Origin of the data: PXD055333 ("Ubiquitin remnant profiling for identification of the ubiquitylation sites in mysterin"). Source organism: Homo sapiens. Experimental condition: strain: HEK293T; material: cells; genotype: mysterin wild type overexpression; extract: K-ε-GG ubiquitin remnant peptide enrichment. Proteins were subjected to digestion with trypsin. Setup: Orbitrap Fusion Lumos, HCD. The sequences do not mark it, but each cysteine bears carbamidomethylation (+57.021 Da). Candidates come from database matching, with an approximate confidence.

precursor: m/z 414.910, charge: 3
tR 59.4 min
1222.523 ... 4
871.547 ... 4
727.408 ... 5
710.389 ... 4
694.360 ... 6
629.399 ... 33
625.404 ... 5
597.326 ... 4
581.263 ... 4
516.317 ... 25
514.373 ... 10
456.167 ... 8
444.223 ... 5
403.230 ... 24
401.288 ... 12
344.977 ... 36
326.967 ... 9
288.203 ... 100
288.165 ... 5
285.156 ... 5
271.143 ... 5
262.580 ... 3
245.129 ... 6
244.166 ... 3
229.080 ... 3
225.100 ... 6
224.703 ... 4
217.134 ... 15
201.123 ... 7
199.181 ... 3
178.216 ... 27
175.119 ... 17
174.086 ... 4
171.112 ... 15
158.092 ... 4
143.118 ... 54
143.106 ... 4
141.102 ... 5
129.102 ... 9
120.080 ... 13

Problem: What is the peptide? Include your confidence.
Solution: GLNSK(gg)LLDIR
Estimated probability: 0.99

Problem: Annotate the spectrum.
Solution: [(143.118, "a2"), (158.092, "y1-NH3"), (171.112, "b2"), (175.119, "y1"), (285.156, "b3"), (288.203, "y2"), (403.230, "y3"), (444.223, "internal NSK(gg)"), (516.317, "y4"), (629.399, "y5"), (710.389, "b6-NH3"), (727.408, "b6")]